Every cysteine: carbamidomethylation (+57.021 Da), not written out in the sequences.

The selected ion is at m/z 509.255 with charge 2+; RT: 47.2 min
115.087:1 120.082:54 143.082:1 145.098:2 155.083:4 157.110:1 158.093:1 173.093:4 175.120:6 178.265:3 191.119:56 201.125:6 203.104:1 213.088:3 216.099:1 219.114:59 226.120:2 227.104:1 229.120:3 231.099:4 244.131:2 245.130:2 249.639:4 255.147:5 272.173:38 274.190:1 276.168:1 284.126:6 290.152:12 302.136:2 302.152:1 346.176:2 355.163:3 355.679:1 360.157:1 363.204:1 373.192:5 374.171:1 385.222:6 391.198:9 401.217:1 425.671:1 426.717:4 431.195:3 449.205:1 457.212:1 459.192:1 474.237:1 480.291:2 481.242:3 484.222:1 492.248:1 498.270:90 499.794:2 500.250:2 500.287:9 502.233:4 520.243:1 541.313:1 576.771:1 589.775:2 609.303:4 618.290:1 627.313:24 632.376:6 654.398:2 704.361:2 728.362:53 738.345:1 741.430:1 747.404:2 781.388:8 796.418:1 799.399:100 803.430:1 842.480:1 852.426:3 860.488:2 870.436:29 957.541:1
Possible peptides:
1. FAATEPEPR [99%]
Modified residues: none
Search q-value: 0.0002
From protein: 3-mercaptopyruvate sulfurtransferase (sseA, Q2K9B8)
Order not fixed by the main ion series: none
What each peak is: 175.120 -> y1, 272.173 -> y2, 401.217 -> y3, 498.270 -> y4, 249.639 -> y4(2+), 627.313 -> y5, 728.362 -> y6, 799.399 -> y7, 870.436 -> y8, 219.114 -> b2, 290.152 -> b3, 391.198 -> b4, 520.243 -> b5, 157.110 -> y1-18, 158.093 -> y1-17, 255.147 -> y2-17, 481.242 -> y4-17, 609.303 -> y5-18, 355.679 -> y6-18(2+), 781.388 -> y7-18, 852.426 -> y8-18, 426.717 -> y8-18(2+), 373.192 -> b4-18, 502.233 -> b5-18, 191.119 -> a2, 363.204 -> a4, 492.248 -> a5, 500.250 -> prec-18(2+), 115.087 -> int(AA-28), 143.082 -> int(AA), 145.098 -> int(AT-28), 155.083 -> int(AT-18), 173.093 -> int(AT), 203.104 -> int(TE-28), 213.088 -> int(TE-18), 226.120 -> int(AAT-18), 227.104 -> int(EP), 231.099 -> int(TE), 244.131 -> int(AAT), 284.126 -> int(ATE-18), 302.136 -> int(ATE), 120.082 -> imm F

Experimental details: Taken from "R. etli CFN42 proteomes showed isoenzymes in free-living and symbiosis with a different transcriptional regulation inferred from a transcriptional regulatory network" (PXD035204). The sample originates from Rhizobium etli CFN 42. The sample: strain: CFN42; material: bacteroids from root nodules; setting: symbiosis with Phaseolus vulgaris; time: 18 days post-inoculation. The protease here was trypsin. Fragmentation by HCD; spectra measured on LTQ.